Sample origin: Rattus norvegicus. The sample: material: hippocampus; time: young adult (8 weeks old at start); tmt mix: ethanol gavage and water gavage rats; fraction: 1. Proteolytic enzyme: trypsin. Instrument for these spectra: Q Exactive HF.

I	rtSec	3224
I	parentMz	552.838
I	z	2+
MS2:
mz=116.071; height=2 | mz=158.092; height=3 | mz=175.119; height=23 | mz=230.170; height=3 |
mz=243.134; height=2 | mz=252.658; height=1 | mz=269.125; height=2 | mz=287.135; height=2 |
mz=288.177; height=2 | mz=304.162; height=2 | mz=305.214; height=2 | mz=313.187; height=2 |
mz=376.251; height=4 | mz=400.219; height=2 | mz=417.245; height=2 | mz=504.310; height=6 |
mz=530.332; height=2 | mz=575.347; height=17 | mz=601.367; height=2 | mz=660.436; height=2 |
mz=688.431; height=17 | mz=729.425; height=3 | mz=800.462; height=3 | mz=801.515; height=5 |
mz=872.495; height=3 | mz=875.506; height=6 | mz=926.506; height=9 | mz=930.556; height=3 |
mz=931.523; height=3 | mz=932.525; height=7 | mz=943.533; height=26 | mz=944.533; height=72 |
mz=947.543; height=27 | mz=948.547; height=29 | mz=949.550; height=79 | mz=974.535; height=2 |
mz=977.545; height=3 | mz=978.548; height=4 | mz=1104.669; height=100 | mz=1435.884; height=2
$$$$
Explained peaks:
175.119	y1 +R
304.162	y2 +E
417.245	y3 +L
530.332	y4 +L
601.367	y5 +A
729.425	y6 +Q
376.251	b1 +(tmtpro)-A
504.310	b2 +Q
575.347	b3 +A
688.431	b4 +L
801.515	b5 +L
930.556	b6 +E
158.092	y1-NH3
287.135	y2-NH3
400.219	y3-NH3
660.436	a4
1104.669	precursor
305.214	cleaved tag
Proposed sequence: (tmtpro)-AQALLER 99%
Modified residues: a TMTpro tag on the N-terminus
Theoretical neutral mass: 1103.6623 Da
Protein: Alpha-internexin (Ina, P23565)
Location: 162-168
Species: Rattus norvegicus
Observed mass: 1103.661 Da